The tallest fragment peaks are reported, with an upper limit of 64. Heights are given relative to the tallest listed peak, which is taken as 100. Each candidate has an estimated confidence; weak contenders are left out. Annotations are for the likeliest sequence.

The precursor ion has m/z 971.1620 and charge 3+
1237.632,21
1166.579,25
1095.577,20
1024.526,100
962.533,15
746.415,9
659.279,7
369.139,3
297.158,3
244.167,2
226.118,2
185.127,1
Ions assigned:
244.17,y2
1024.53,y11
1095.58,y12
1237.63,y14
185.13,b2
746.42,b7
226.12,internal PQ
Leading candidate: IALGYDILSEAEEQAAAAAPQAAEAAAAPK (tentative)
Neutral mass: 2910.464 Da

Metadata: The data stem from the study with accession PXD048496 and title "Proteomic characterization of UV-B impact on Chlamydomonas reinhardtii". The sample was taken from Chlamydomonas reinhardtii. The study examines how UV-B exposure changes the proteome of the green alga Chlamydomonas reinhardtii, with attention to photoprotection and light-harvesting complex proteins. Cells were exposed to UV-B or kept under a UV-B-blocking filter, both under dim white light, for 16 h, in three biological replicates each. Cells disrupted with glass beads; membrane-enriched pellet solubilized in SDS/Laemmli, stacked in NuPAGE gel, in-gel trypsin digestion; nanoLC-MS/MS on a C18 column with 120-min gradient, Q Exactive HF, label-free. Experimental condition: material: cells, membrane-enriched pellet; treatment: UV-B; time: 16 h; medium: High Salt Medium. Protein digestion was performed with trypsin. Recorded on Q Exactive HF.